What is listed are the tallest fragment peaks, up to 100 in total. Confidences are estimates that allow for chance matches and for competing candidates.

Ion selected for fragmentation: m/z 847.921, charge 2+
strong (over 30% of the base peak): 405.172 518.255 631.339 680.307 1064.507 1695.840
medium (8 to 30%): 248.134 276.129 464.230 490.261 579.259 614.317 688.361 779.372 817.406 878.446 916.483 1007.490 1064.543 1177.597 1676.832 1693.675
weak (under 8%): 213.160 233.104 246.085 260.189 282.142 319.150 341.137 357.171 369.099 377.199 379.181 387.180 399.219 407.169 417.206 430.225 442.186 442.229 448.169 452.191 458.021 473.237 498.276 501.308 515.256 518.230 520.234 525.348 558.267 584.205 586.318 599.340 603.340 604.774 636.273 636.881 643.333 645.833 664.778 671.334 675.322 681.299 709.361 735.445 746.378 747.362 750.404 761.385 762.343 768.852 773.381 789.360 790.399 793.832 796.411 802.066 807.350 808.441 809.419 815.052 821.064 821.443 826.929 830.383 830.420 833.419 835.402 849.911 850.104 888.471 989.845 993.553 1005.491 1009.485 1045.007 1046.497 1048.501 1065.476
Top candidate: (cam)-FAELLGEVVTDSTEK - moderate
Assignments:
y3: 377.199
y4: 464.230
y5: 579.259
y6: 680.307
y7: 779.372
y8: 878.446
y9: 1007.490
y10: 1064.507
y11: 1177.597
y12++: 645.833
b2: 276.129
b3: 405.172
b4: 518.255
b5: 631.339
b6: 688.361
b7: 817.406
b8: 916.483
y7-NH3: 762.343
y10-H2O: 1046.497
a2: 248.134
a4: 490.261
a8: 888.471
internal LGEV: 399.219

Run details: Enzyme: trypsin.